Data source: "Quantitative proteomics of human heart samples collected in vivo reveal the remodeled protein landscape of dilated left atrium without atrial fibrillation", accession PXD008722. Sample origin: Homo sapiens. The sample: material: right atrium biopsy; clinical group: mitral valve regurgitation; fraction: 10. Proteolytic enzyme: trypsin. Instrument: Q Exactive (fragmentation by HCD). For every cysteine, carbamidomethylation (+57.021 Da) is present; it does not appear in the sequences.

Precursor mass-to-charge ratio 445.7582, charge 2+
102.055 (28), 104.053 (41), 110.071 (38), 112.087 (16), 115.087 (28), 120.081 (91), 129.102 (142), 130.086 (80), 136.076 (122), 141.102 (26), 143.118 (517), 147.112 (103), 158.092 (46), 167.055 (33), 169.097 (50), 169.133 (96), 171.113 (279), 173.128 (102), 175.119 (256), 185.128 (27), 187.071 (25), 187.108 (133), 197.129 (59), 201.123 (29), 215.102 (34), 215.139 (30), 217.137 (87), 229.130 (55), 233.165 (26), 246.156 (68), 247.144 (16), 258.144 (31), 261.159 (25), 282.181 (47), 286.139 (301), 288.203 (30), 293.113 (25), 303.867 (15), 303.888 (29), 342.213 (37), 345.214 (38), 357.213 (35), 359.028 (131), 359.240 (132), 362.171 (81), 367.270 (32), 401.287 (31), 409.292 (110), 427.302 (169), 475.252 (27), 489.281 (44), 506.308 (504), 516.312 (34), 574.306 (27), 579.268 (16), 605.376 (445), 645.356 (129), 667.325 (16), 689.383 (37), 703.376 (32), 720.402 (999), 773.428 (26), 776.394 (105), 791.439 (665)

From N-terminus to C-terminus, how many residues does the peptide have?
The peptide is 8 residues long.

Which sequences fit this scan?
* VADVFLAR, probability 99%

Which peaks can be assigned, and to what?
112.087 is R-NH3 immonium; 120.081 is F immonium; 143.118 is a(2); 158.092 is y(1)-NH3; 171.113 is b(2); 175.119 is y(1); 185.128 is internal LA; 187.071 is internal AD; 187.108 is internal DV-CO; 215.102 is internal DV; 229.130 is y(2)-NH3; 233.165 is internal FL-CO; 246.156 is y(2); 247.144 is internal VF; 258.144 is a(3); 261.159 is internal FL; 286.139 is b(3); 342.213 is y(3)-NH3; 359.240 is y(3); 362.171 is internal DVF; 475.252 is internal DVFL; 489.281 is y(4)-NH3; 506.308 is y(4); 605.376 is y(5); 645.356 is b(6); 703.376 is y(6)-NH3; 720.402 is y(6); 773.428 is y(7)-H2O; 791.439 is y(7)